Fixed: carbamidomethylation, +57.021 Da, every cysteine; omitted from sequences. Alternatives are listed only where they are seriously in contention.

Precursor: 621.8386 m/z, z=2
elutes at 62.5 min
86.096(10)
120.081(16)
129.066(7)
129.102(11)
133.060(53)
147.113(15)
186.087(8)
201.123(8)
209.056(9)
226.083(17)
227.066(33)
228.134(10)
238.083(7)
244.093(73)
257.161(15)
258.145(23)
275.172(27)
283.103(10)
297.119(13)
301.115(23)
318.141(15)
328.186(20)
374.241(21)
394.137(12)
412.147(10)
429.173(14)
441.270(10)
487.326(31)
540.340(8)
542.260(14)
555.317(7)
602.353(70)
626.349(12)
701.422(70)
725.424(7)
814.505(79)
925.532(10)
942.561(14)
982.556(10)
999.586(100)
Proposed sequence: DQGQLVDLVQK
Reliability: almost certain, 99%
Monoisotopic mass: 1241.6616 Da
Mass error: +0.9 ppm
Share of listed intensity explained: 82%
Backbone bonds with an ion: 9 of 10
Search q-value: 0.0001
Order taken from the database: D1-Q2
Assignments: 147.113 -> y1; 275.172 -> y2; 374.241 -> y3; 487.326 -> y4; 602.353 -> y5; 701.422 -> y6; 814.505 -> y7; 942.561 -> y8; 999.586 -> y9; 244.093 -> b2; 301.115 -> b3; 429.173 -> b4; 542.260 -> b5; 129.102 -> y1-18; 257.161 -> y2-18; 258.145 -> y2-17; 925.532 -> y8-17; 982.556 -> y9-17; 555.317 -> y10-18^2; 226.083 -> b2-18; 227.066 -> b2-17; 283.103 -> b3-18; 412.147 -> b4-17; 186.087 -> QG internal; 228.134 -> VQ internal; 328.186 -> LVD internal; 441.270 -> LVDL internal; 86.096 -> immonium L/I

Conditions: The origin of the sample is Lathyrus oleraceus. The sample: material: chloroplast membrane fraction; extract: sucrose gradient membrane fraction, in-gel tryptic digest. The proteins had been digested by trypsin. What were the spectra measured on? Orbitrap Eclipse.